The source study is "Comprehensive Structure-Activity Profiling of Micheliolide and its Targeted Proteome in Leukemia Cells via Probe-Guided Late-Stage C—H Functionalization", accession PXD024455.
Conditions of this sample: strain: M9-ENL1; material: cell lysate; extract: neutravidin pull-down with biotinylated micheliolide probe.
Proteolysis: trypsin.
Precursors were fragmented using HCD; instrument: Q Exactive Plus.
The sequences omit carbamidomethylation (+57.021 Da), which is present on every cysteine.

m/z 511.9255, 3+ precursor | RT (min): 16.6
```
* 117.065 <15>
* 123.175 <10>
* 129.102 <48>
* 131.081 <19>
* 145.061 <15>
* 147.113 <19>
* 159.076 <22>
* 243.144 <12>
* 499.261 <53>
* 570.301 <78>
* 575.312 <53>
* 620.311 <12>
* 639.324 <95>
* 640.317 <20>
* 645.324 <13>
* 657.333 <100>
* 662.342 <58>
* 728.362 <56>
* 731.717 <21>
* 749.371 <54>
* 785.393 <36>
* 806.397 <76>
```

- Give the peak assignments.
  117.065 is internal GS-CO | 129.102 is y1-H2O | 131.081 is internal AS-CO | 145.061 is internal GS | 147.113 is y1 | 159.076 is internal AS | 243.144 is internal NK | 499.261 is b5 | 570.301 is b6 | 575.312 is y5 | 639.324 is b7-H2O | 640.317 is b7-NH3 | 645.324 is y6-NH3 | 657.333 is b7 | 662.342 is y6 | 728.362 is b8 | 749.371 is y7 | 785.393 is b9 | 806.397 is y8

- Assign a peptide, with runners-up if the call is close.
  DRGVAASAGSSGENKK
Confidence in the match: 99%

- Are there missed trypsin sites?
  2, on the C-terminal side of R2 and K15.

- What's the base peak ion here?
  What appears at m/z 657.333 is b7, namely the first 7 residues (DRGVAAS), charge 1+.

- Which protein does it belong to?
  Replication factor C subunit 4 (RFC4, P35249), residues 19 to 34.